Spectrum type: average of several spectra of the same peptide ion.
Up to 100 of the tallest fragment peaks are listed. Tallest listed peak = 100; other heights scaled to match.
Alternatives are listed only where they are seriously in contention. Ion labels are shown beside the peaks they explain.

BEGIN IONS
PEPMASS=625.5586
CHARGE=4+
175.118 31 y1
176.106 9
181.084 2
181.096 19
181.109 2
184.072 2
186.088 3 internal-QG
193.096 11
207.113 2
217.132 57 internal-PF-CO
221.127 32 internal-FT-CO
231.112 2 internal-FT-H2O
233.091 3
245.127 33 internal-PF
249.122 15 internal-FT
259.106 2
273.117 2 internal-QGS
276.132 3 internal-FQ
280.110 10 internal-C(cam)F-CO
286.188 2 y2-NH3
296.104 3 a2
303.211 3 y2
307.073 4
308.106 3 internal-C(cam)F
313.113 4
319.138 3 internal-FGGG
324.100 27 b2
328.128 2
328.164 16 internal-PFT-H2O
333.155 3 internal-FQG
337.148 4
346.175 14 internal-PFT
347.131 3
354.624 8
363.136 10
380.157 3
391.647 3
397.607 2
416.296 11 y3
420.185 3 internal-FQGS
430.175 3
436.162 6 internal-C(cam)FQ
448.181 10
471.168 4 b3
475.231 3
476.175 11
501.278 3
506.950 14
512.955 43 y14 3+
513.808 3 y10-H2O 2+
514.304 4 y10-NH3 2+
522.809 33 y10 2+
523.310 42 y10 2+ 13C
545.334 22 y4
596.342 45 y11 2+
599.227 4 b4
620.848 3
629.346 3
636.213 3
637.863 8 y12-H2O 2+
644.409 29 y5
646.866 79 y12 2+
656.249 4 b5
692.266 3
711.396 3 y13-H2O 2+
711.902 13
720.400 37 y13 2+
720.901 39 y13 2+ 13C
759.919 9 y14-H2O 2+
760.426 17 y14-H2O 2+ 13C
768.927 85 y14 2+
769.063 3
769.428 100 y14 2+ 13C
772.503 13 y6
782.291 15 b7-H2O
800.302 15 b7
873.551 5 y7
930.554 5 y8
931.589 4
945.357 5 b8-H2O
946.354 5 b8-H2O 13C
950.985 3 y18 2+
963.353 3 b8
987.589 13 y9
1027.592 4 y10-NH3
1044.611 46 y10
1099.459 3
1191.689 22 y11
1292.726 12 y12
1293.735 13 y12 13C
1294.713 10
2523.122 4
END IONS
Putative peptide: YC(cam)FQGSGYPFTFGGGTKVEIKR, almost certain, 99%
PTMs: carbamidomethylation on C2
Monoisotopic mass: 2498.2053 Da
Bond coverage: 19 of 21
Order taken from the database: Y1-C2, S6-G7

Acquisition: The fragmentation method was HCD.